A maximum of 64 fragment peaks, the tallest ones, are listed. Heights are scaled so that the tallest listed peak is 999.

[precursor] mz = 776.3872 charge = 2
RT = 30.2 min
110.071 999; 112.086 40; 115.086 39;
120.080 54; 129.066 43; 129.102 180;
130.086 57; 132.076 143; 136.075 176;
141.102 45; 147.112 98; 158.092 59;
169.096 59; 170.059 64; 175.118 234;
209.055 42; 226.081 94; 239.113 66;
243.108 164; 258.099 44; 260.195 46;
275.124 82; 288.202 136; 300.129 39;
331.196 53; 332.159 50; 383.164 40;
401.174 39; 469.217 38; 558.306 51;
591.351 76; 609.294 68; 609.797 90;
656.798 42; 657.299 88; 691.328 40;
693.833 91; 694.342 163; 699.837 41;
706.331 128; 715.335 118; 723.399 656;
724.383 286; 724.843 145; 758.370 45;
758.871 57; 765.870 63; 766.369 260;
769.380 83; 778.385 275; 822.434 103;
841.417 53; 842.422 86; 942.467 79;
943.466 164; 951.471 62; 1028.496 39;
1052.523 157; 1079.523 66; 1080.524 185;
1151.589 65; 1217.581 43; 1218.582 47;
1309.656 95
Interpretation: NQGTVTEGSSPAYLK (prob. 90%)
Modified residues: none; Elemental formula: C66H106N18O25; Calculated mass: 1550.7577 Da; Error: +1.4 ppm; Matched intensity: 20%; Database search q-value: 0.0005; Protein: Protein polybromo-1 (PBRM1, Q86U86); Residues: 169-183; Organism: Homo sapiens; Termini: one end was not made by the enzyme; Residues whose order the peaks leave open: N1-Q2, G8-S10, P11-Y13
Fragment annotation: y1-H2O 129.102, y1-NH3 130.086, imm. Y 136.075, y1 147.112, b2-NH3 226.081, b2 243.108, y2 260.195, b3 300.129, b4-H2O 383.164, b4 401.174, y5 591.351, y8 822.434, y9 951.471, y10 1052.523, y11 1151.589, y13 1309.656

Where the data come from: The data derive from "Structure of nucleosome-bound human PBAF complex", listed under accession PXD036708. The sample was sourced from Homo sapiens. Sample details: strain: Expi293F; material: purified recombinant PBAF complex bound to acetylated nucleosome; treatment: DSS cross-linking with ADP-BeF3. The enzyme used for digestion was trypsin. The peptide ions were fragmented by HCD; the mass spectrometer was Q Exactive.